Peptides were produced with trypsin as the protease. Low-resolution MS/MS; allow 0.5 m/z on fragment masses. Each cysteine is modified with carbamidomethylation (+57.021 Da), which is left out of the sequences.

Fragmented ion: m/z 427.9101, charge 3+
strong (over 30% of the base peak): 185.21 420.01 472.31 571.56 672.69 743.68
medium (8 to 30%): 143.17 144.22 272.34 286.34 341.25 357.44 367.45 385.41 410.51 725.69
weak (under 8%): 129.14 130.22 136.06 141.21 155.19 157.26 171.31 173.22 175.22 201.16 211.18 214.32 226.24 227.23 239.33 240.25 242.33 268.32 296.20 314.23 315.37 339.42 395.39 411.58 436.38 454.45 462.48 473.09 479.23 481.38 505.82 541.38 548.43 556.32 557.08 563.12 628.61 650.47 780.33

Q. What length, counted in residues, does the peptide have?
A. Length: 12 residues.

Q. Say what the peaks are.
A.
  175.22 y1
  272.34 y2
  472.31 y4
  571.56 y5
  286.34 y5++
  672.69 y6
  743.68 y7
  185.21 b2
  410.51 b4
  454.45 y4-H2O
  725.69 y7-H2O

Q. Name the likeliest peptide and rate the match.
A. ALKPEATVAEPR
Confidence: 99%

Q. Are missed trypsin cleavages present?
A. Missed cleavages: none.